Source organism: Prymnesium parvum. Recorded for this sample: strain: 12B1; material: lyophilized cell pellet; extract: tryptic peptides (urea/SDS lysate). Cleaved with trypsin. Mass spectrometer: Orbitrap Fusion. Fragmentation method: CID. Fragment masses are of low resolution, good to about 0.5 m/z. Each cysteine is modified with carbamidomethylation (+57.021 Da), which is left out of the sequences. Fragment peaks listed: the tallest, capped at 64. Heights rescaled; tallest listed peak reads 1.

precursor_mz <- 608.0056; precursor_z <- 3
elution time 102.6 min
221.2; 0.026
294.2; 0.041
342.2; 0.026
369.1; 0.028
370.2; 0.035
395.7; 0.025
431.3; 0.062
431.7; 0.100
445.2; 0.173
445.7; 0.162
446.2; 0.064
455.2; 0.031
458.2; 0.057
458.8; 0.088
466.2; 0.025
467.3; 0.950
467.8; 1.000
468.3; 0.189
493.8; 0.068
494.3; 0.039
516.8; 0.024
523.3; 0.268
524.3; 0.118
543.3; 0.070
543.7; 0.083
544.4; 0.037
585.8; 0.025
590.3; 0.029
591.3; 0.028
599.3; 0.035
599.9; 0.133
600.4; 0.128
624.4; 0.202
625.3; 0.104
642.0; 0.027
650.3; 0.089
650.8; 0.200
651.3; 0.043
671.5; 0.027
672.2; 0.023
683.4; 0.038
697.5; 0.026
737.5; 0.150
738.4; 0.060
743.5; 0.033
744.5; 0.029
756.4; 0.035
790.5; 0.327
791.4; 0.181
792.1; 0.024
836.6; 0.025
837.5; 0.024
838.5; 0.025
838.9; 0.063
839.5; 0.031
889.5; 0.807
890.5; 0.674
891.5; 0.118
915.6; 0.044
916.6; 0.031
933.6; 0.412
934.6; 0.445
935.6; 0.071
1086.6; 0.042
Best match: KGTLAGDFVPVLTGTAFK, 0.99
Modified residues: none | Formula: C85H136N20O24 | Explained intensity: 51% | Cleavages seen: 8 of 17
Assigned peaks:
294.2 y2
466.2 y4
523.3 y5
624.4 y6
737.5 y7
836.6 y8
933.6 y9
467.3 y9++
516.8 y10++
790.5 b8
889.5 b9
445.2 b9++
493.8 b10++
543.7 b11++
599.9 b12++
650.8 b13++
915.6 y9-H2O
458.8 y9-NH3++ or y9-H2O++
524.3 y5 iso1
738.4 y7 iso1
791.4 b8 iso1